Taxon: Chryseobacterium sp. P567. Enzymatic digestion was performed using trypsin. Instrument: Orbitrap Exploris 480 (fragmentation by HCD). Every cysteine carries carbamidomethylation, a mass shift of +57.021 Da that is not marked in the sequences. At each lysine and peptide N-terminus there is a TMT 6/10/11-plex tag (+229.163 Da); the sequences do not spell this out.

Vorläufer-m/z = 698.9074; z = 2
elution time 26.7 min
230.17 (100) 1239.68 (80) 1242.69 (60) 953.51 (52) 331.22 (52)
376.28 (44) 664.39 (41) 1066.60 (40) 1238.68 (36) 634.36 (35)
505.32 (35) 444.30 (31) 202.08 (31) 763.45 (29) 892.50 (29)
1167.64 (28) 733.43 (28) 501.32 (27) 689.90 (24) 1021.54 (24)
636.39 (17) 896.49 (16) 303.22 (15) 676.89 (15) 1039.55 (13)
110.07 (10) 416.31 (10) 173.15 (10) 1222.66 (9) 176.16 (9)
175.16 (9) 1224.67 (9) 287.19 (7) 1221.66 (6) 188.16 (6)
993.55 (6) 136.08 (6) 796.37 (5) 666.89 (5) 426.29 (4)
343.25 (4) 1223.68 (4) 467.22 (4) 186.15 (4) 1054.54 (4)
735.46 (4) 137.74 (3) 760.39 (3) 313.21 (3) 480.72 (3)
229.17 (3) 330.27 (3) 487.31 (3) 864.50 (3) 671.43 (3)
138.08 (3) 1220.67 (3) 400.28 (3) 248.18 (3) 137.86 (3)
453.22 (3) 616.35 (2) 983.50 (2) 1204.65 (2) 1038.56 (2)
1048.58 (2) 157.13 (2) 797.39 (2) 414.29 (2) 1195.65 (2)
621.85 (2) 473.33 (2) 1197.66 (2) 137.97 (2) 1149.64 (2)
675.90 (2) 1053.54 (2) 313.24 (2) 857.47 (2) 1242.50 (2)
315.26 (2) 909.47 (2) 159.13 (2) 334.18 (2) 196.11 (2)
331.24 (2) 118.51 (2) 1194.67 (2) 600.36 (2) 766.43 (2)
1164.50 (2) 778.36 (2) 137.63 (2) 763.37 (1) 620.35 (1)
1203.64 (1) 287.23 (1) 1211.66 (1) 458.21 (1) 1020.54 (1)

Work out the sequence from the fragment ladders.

The precursor m/z of 698.9074 at charge 2+ translates to a neutral mass of 1395.800 Da.

y series, C-terminal residue first, counted from water plus a proton (19.018):
y1 376.28: +357.26 = K(+229.16)
y2 505.32: +129.04 = E
y3 634.36: +129.04 = E
y4 733.43: +99.07 = V
y5 896.49: +163.06 = Y
y6 953.51: +57.02 = G
y7 1066.60: +113.09 = L/I
What remains between the final y ion and the whole peptide (MH+)? 330.21 = T with the terminal +229.16

b series, read from the N-terminus, beginning at a proton (1.007):
b1 331.22: +330.21 = T with the terminal +229.16
b2 444.30: +113.08 = L/I
b3 501.32: +57.02 = G
b4 664.39: +163.07 = Y
b5 763.45: +99.06 = V
b6 892.50: +129.05 = E
b7 1021.54: +129.04 = E
Spacing between the final b ion and MH+ minus water: 357.26 = K(+229.16)

Peptide matched to the spectrum: TLGYVEEK, computed mass 1395.802 Da. Caveat: nothing in these steps tells L from I.

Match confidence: 99%
Marked peaks:
whole tag: 230.17
y6: 953.51
b1: 331.22
y1: 376.28
b4: 664.39
y7: 1066.60
y3: 634.36
y2: 505.32
b2: 444.30
b5: 763.45
b6: 892.50
y4: 733.43
b3: 501.32
precursor-H2O(2+): 689.90
b7: 1021.54
a4: 636.39
y5: 896.49
a1: 303.22
a2: 416.31
a7: 993.55
immonium Y: 136.08
b2-H2O: 426.29
a5: 735.46
y2-H2O: 487.31
a6: 864.50
y3-H2O: 616.35
y7-H2O: 1048.58
a3: 473.33
LGY internal: 334.18